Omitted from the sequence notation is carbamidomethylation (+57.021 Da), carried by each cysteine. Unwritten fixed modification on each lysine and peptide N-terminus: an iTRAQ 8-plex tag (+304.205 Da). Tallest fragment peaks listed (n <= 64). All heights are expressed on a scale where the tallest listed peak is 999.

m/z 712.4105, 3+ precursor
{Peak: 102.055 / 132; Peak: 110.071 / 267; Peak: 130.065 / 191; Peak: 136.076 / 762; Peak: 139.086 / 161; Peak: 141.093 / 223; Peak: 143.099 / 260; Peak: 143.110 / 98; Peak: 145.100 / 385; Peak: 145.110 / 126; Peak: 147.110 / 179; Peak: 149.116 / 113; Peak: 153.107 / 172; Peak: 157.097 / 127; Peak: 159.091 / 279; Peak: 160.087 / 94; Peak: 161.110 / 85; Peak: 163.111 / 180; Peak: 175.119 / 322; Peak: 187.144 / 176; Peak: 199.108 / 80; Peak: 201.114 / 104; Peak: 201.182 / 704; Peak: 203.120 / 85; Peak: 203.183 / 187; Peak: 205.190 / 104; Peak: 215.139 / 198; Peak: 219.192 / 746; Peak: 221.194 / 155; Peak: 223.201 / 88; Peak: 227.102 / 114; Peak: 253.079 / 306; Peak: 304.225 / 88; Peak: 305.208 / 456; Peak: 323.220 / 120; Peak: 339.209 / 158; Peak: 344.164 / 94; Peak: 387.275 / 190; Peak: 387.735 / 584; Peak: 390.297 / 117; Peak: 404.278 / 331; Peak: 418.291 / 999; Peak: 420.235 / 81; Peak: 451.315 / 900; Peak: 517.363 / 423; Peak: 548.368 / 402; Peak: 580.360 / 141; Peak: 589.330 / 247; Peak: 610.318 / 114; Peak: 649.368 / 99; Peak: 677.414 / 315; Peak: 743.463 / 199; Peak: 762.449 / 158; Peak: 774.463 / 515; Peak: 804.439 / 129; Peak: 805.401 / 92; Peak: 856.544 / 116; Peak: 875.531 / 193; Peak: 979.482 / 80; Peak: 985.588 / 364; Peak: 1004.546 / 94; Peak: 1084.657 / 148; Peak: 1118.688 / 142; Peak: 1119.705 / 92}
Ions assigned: 451.315 (y1), 136.076 (immonium Y), 387.735 (y4 2+), 774.463 (y4), 517.363 (b2), 985.588 (b6), 404.278 (b1), 677.414 (y3), 743.463 (b4), 339.209 (y3 2+), 1084.657 (b7), 580.360 (y2), 102.055 (immonium E), 856.544 (b5)
Proposed peptide: VLPELEVYNPPEK
How sure: high
Mods: only the fixed ones
Elemental formula: C85[13C]14H159N21[15N]2O28
Precursor mass error: -1.8 ppm
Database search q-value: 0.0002
Measured neutral mass: 2134.210 Da
Stretches of unproven order: P3-E4, Y8-N9

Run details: Sample: Penaeus vannamei. Conditions of this sample: material: hepatopancreas; treatment: white spot syndrome virus infection; time: 12 h post infection. Proteins were cut into peptides with trypsin. Instrument for these spectra: Q Exactive HF.